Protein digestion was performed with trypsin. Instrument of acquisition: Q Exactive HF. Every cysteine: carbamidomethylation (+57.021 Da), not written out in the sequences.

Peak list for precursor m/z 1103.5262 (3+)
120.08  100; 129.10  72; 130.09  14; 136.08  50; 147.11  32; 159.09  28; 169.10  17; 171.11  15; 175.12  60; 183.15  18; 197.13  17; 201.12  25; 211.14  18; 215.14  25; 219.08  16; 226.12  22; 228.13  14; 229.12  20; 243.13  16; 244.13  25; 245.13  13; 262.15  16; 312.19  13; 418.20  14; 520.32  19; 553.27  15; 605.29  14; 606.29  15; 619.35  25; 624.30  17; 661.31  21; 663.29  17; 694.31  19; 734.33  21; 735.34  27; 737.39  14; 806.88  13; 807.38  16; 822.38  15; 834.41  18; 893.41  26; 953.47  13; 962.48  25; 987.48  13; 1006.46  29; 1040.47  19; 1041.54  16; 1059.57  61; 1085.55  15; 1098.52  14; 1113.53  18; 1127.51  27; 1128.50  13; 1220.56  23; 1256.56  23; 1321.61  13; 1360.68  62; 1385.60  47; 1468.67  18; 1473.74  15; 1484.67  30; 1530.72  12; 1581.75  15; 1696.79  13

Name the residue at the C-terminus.
That is arginine (R).

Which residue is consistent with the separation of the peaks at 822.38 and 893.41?
gap=71.03; residue=alanine (A); residue mass=71.04

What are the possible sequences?
  RGATGYEVGDVDTFIDKVEESFAQFENER, probability 0.90

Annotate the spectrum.
120.08 [imm F]; 136.08 [imm Y]; 175.12 [y1]; 201.12 [internal EV-CO]; 229.12 [internal EV]; 244.13 [internal DK]; 418.20 [y3]; 553.27 [b11++]; 606.29 [b6]; 661.31 [b13++]; 694.31 [y5]; 735.34 [b7]; 806.88 [y13++]; 807.38 [y13++ iso1]; 822.38 [y6]; 834.41 [b8]; 893.41 [y7]; 953.47 [b18-H2O++]; 962.48 [b18++]; 1006.46 [b10]; 1040.47 [y8]; 1127.51 [y9]; 1220.56 [b12]; 1256.56 [y10]; 1321.61 [b13]; 1385.60 [y11]; 1468.67 [b14]; 1484.67 [y12]; 1581.75 [b15]; 1696.79 [b16]

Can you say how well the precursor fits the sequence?
The theoretical value, m/z 1103.5163, yields a relative error of +9.0 ppm.

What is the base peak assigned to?
The ion observed at m/z 120.08 is imm F. It represents the immonium ion of phenylalanine.

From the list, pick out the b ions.
b6, b7, b8, b10, b11, b12, b13, b14, b15, b16 and b18.

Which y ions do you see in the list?
y1, y3, y5, y6, y7, y8, y9, y10, y11, y12 and y13.